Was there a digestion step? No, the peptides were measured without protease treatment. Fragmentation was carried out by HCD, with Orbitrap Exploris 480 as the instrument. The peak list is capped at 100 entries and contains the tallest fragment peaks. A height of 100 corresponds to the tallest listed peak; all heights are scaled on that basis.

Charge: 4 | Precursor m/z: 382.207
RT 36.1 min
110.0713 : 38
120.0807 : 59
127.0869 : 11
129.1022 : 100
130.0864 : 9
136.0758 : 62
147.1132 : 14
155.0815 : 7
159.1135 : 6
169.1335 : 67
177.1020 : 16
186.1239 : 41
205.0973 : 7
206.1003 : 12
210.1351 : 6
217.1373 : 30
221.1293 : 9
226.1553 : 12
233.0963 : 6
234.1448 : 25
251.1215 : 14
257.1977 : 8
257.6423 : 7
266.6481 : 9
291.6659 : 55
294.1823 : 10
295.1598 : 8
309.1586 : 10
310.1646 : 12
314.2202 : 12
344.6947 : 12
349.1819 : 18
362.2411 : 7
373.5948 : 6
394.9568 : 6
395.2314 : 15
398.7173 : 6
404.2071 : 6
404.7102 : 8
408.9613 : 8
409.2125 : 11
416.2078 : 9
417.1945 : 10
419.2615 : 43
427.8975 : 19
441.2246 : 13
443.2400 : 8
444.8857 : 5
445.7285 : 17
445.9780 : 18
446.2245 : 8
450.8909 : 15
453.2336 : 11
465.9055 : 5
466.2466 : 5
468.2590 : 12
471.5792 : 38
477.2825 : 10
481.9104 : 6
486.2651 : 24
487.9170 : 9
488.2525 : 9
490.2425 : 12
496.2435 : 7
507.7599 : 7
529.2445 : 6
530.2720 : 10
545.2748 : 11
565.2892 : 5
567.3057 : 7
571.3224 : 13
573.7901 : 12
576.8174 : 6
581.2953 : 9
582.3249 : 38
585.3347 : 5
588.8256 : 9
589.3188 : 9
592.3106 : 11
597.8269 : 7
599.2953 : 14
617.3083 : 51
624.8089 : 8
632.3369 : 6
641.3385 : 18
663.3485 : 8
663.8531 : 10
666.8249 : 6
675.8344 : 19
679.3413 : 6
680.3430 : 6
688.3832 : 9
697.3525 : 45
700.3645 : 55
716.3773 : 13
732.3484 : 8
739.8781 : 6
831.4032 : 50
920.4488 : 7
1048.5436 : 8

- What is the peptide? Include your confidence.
  LMERLSVDYGKKS (99%)

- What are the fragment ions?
  Imm-Y	136.0758
y4 2+	210.1351
a2	217.1373
y2	234.1448
y5 2+	291.6659
y8 3+	295.1598
int(GKK)	314.2202
y6 2+	349.1819
y3	362.2411
y7 2+	398.7173
int(MER)	417.1945
y4	419.2615
y11 3+	427.8975
y12 3+	471.5792
int(YGKK)	477.2825
int(ERLS)	486.2651
b4	530.2720
b9-H2O 2+	545.2748
y5-NH3	565.2892
b10-H2O 2+	573.7901
y10 2+	576.8174
y5	582.3249
y11-H2O 2+	632.3369
y11 2+	641.3385
y6-H2O	679.3413
y6	697.3525

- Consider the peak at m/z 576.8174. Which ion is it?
  The peak at m/z 576.8174 is y10 2+: the last 10 residues (RLSVDYGKKS), charge 2+.